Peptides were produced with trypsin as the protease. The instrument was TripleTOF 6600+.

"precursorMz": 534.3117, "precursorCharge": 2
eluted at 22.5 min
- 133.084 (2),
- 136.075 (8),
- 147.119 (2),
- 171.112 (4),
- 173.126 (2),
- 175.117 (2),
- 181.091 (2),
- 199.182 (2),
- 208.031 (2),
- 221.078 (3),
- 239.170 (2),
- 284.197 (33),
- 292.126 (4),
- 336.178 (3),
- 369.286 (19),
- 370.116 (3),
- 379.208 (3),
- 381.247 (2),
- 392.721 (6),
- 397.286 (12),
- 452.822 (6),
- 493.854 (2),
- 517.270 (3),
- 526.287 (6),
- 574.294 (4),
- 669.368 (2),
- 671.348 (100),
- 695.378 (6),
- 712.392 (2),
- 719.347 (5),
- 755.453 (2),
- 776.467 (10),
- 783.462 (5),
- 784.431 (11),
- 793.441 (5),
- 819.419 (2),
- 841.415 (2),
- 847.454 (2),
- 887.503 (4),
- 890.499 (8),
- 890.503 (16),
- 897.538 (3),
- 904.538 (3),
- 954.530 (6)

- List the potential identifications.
  IGLIPGDGIGR 99%

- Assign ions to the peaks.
  b2+	171.112
y1+	175.117
b3+	284.197
y7++	336.178
a4+	369.286
internal GLIP	381.247
y8++	392.721
b4+	397.286
y5+	517.270
y6+	574.294
y7+	671.348
y8+	784.431
y10+	954.530